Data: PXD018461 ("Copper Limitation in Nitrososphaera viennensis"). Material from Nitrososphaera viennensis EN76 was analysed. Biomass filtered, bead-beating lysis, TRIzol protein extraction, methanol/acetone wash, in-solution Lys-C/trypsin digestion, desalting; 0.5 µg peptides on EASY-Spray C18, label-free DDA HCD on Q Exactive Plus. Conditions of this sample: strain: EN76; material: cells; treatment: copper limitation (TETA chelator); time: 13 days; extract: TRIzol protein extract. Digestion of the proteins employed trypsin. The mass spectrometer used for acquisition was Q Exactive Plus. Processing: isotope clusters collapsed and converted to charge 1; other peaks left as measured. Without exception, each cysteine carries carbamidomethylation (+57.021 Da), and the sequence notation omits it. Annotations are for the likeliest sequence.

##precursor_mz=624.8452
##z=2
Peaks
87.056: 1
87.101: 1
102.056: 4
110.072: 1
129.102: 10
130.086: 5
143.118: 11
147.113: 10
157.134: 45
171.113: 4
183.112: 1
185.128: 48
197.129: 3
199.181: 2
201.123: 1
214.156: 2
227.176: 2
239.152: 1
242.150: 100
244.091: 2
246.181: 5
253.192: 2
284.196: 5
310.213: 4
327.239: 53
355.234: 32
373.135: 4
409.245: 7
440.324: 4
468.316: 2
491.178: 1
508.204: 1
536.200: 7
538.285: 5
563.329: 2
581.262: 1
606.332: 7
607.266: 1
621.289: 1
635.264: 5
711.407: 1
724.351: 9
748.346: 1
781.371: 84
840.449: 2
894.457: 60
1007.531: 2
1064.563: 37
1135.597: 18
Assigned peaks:
y1 147.113
y2 246.181
y3 409.245
y4 538.285
y6 724.351
y7 781.371
y8 894.457
y9 1007.531
y10 1064.563
y11 1135.597
b2 185.128
b3 242.150
b4 355.234
b5 468.316
b8 711.407
b9 840.449
y1-H2O 129.102
y1-NH3 130.086
a2 157.134
a3 214.156
a4 327.239
a5 440.324
internal-GL-CO 143.118
internal-GL 171.113
internal-LI-CO 199.181
internal-LI 227.176
internal-GGE 244.091
internal-GLI 284.196
internal-GGEE 373.135
immonium E 102.056
Possible peptides:
#1 IAGLIGGEEYVK, secure, 99%
Mods: none | Chemical formula: C57H93N13O18 | Calculated monoisotopic mass: 1247.6762 Da | Share of listed intensity explained: 93% | Bonds covered: 10 of 11 | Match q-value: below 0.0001 | Source protein: Transcription factor E (tfe, A0A060HLC0) | Position in protein: 13-24